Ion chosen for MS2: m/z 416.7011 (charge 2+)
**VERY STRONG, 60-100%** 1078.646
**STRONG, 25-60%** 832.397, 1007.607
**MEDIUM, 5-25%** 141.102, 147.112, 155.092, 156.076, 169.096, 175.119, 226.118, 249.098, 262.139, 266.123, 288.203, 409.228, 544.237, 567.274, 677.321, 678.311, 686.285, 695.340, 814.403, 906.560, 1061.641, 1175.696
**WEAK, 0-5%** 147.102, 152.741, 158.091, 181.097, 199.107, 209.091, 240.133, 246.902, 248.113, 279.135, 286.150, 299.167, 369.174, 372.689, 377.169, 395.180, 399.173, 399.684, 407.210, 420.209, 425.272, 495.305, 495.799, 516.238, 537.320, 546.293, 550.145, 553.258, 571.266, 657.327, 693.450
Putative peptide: HQFGTDK 99%
Chemical formula: C36H53N11O12
Theoretical neutral mass: 831.3875 Da
Precursor error: +0.2 ppm
Share of listed intensity explained: 30%
Cleavages seen: 5 of 6
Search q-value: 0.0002
Protein: SR-related and CTD-associated factor 4 (SCAF4, O95104)
Position in protein: 75-81
Species: Homo sapiens
Order not shown by the fragments: G4-T5
Peak annotations: y1+ (147.112); b2-H2O+ (248.113); b2-NH3+ (249.098); y2+ (262.139); b2+ (266.123); b3-H2O+ (395.180); y4+ (420.209); b5-H2O+ (553.258); y5+ (567.274); b5+ (571.266); y6-H2O+ (677.321); y6-NH3+ (678.311); b6+ (686.285); y6+ (695.340); precursor+ (832.397)

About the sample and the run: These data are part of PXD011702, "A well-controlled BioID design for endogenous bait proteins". Species sampled: Homo sapiens. Experimental condition: strain: HCT116; material: cells; treatment: doxorubicin and biotin; dose: doxorubicin 1 µM; biotin 50 µM; time: 24 h; medium: McCoy's 5A with dialyzed FBS; extract: streptavidin enrichment of biotinylated proteins. Proteins were cut into peptides with trypsin. Instrument | Q Exactive. The peak lists were processed by MaxQuant, which moves fragments of known charge to their 1+ m/z.